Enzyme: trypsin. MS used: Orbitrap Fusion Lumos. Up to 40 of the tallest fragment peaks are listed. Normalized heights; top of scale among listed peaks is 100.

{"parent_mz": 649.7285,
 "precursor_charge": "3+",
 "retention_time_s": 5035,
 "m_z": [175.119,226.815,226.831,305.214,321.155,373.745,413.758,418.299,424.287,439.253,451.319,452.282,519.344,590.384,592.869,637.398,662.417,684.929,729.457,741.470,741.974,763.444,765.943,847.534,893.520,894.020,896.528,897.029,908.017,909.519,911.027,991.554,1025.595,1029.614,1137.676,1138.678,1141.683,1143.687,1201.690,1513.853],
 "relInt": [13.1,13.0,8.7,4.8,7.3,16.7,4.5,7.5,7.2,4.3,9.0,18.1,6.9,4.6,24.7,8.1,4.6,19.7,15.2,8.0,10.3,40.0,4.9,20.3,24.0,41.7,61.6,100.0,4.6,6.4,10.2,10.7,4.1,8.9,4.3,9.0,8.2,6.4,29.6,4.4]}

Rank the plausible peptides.
1) [TMTpro]-LTARPILDIALQYR (99%)

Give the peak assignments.
175.12 y1; 763.44 y6; 991.55 y8; 1201.69 y10; 418.30 b1; 519.34 b2; 590.38 b3; 373.75 b4++; 592.87 b8++; 684.93 b10++; 741.47 b11++; 321.16 y2-NH3; 729.46 b4-NH3; 413.76 b5-NH3++; 439.25 int PILD; 305.21 whole tag; 741.97 b11++ M+1